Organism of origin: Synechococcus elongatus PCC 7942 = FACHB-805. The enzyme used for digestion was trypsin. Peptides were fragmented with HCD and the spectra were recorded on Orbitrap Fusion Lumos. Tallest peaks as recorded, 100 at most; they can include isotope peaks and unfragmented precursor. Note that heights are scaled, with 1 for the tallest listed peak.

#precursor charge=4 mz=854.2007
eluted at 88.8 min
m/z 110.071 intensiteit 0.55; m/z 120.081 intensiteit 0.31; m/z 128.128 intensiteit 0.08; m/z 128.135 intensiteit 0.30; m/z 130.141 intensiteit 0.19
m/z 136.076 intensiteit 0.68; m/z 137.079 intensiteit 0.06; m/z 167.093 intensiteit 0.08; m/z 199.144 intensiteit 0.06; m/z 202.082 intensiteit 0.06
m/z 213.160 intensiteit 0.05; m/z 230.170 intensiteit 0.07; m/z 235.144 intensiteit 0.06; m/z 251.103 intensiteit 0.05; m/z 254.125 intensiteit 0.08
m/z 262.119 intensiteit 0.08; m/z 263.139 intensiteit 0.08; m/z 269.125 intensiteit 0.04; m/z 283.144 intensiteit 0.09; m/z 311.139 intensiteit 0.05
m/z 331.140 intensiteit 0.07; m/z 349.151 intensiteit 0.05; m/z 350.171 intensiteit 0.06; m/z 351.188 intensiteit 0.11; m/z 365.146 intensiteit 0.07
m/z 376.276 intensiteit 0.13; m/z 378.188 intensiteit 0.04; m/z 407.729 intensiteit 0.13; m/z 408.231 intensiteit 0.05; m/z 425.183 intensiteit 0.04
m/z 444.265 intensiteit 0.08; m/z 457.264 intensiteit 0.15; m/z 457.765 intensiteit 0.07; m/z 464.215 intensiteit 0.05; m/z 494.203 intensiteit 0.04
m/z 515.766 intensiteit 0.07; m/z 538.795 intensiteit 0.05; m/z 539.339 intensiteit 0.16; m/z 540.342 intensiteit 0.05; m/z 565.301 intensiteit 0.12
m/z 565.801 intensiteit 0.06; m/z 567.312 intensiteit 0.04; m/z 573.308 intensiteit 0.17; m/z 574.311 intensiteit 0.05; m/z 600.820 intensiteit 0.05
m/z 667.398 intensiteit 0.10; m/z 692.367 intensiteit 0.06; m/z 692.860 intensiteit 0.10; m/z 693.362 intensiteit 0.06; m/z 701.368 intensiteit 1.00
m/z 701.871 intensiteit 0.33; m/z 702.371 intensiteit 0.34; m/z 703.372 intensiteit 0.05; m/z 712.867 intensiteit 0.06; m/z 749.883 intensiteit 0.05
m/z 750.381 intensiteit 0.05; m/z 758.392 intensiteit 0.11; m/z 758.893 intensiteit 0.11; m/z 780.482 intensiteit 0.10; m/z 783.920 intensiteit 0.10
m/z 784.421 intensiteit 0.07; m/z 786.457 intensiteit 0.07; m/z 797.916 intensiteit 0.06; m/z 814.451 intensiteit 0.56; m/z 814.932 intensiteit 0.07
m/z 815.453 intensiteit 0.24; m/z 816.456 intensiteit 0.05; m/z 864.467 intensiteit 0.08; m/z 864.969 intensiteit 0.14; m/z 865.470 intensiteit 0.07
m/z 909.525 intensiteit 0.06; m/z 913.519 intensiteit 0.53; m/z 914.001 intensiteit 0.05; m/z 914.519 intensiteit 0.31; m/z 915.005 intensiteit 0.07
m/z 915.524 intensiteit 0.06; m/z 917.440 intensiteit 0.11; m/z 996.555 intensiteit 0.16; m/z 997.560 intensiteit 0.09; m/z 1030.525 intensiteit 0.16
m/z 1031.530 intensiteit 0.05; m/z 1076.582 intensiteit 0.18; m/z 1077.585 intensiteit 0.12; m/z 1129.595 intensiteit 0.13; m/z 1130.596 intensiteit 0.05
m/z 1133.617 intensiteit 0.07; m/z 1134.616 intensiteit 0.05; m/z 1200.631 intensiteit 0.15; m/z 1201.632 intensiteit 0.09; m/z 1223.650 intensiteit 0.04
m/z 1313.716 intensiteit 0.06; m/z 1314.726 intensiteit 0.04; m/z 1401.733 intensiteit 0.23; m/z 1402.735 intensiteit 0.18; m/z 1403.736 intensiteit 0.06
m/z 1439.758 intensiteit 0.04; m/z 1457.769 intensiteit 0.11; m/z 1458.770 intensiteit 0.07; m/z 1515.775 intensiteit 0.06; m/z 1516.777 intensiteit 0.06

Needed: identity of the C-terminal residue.
Residue: lysine (K).

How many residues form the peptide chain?
Number of residues: 25.

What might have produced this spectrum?
[TMT6plex]-DVEQIVYFNSYVVLNPGNHSELQYK[TMT6plex] 99%

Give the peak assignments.
y1 +K[TMT6plex]	376.276
y2 +Y	539.339
y3 +Q	667.398
y4 +L	780.482
y5 +E	909.525
y6 +S	996.555
y7 +H	1133.617
y7++	567.312
y10 +PGN	1401.733
y11 +N	1515.775
y11++	758.392
y12++ +L	814.932
y13++ +V	864.467
y14++ +V	914.001
b2 +[TMT6plex]-DV	444.265
b3 +E	573.308
b4 +Q	701.368
b5 +I	814.451
b6 +V	913.519
b7 +Y	1076.582
b8 +F	1223.650
y10-H2O++	692.367
y10-NH3++	692.860
y11-NH3++	749.883
a5	786.457
int. VV	199.144
int. NS	202.082
int. IV	213.160
int. VY-CO	235.144
int. SY	251.103
int. FN	262.119
int. VY	263.139
int. NPG	269.125
int. YF-CO	283.144
int. YF	311.139
int. FNS-H2O	331.140
int. FNS	349.151
int. SYV	350.171
int. NSY	365.146
int. YFN	425.183
int. NSYV	464.215
immonium H	110.071
immonium F	120.081
immonium Y	136.076
tag ion	230.170
reporter ion	128.128
reporter ion	128.135
reporter ion	130.141
immonium Y 13C	137.079
y2 13C	540.342
b3 13C	574.311
y10-NH3++ 13C	693.362
b4 13C	702.371
b4 13C2	703.372
y11-NH3++ 13C	750.381
y11++ 13C	758.893
b5 13C	815.453
b5 13C2	816.456
y13++ 13C	864.969
y13++ 13C2	865.470
b6 13C	914.519
b6 13C2	915.524
y6 13C	997.560
b7 13C	1077.585
y7 13C	1134.616
y10 13C	1402.735
y10 13C2	1403.736
y11 13C	1516.777

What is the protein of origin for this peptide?
DNA-directed RNA polymerase subunit gamma (rpoC1, P42079), residues 134 to 158.